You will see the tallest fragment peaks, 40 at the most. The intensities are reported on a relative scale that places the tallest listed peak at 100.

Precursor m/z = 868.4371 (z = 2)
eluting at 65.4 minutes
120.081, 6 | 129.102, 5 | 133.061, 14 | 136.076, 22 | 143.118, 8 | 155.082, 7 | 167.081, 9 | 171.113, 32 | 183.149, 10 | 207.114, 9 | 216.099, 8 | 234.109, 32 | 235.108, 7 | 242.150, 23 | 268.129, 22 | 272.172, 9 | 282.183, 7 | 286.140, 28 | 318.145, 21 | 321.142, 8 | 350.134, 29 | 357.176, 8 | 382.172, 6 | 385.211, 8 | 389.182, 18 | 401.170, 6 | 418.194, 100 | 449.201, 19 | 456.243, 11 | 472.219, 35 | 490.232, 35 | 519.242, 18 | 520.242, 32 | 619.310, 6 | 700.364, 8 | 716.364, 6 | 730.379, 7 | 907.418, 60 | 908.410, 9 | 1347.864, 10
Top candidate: AVAYDVPIPGYATPSTN, confident
Calculated monoisotopic mass: 1734.8465 Da
Mass error: +7.6 ppm
Share of listed intensity explained: 81%
Bonds covered: 11 of 16
From protein: Alpha-1,4 glucan phosphorylase (SMACR_09126, A0A8S8ZGG3)
Residues: 280-296
Protein's organism: Sordaria macrospora
Annotated peaks:
m/z 133.061: y1
m/z 136.076: imm(Y)
m/z 143.118: a2
m/z 155.082: internal PG
m/z 171.113: b2
m/z 207.114: internal AY-CO
m/z 216.099: y2-H2O
m/z 234.109: y2
m/z 235.108: internal AY
m/z 242.150: b3
m/z 268.129: internal TPS-H2O
m/z 286.140: internal TPS
m/z 318.145: internal PGY
m/z 321.142: y3
m/z 350.134: internal AYD
m/z 357.176: internal ATPS
m/z 389.182: internal PGYA
m/z 401.170: y4-NH3
m/z 418.194: y4
m/z 449.201: internal VAYD
m/z 490.232: internal PGYAT
m/z 519.242: y5
m/z 520.242: b5
m/z 619.310: b6
m/z 716.364: b7
m/z 907.418: y9

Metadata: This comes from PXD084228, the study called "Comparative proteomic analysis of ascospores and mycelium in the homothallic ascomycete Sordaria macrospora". Sample origin: Sordaria macrospora. Experimental condition: genotype: wild type; medium: SWG medium. Cleavage enzyme: trypsin. Mass spectrometer: Q Exactive HF. Fragmentation method: HCD.